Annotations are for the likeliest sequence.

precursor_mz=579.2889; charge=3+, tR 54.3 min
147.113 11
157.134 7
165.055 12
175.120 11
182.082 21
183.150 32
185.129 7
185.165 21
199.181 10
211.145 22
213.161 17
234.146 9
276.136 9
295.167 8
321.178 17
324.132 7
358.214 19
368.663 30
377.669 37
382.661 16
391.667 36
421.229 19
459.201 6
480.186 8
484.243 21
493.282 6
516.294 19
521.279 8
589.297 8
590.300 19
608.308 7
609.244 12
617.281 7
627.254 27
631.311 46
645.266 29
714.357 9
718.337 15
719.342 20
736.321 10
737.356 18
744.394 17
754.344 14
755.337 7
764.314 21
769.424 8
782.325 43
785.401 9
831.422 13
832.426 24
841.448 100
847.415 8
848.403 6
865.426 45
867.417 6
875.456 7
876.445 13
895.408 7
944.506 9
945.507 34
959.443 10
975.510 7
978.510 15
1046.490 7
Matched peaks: y1 +K (147.11); y2 +S (234.15); y3 +S (321.18); y4 +Y (484.24); y5 +F (631.31); y6 +I (744.39); y7 +P (841.45); y7^2+ (421.23); b3 +EGH (324.13); b6 +SSF (645.27); b7 +H (782.33); b7^2+ (391.67); b8 +I (895.41); b5-H2O (480.19); b6-H2O (627.25); b7-H2O (764.31); b7-H2O^2+ (382.66); a8 (867.42); internal PIF (358.21); internal HSSF (459.20); internal PIFY (521.28); internal PIFYS (608.31)
Best match: EGHSSFHIPIFYSSK - very high
Mods: none
Formula: C81H114N20O23
Theoretical neutral mass: 1734.8366 Da
Error: +4.8 ppm
Share of listed intensity explained: 43%
Cleavages seen: 10 of 14
Precursor neutral mass: 1734.845 Da
Order taken from the database: E1-H3, S4-F6

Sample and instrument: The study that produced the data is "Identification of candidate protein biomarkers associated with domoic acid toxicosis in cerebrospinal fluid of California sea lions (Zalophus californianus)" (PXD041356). Origin (species): Zalophus californianus. Sample conditions: material: cerebrospinal fluid; setting: stranded animals in rehabilitation, collected post-mortem. Digestion: trypsin. The mass spectrometer used for acquisition was Orbitrap Fusion Lumos.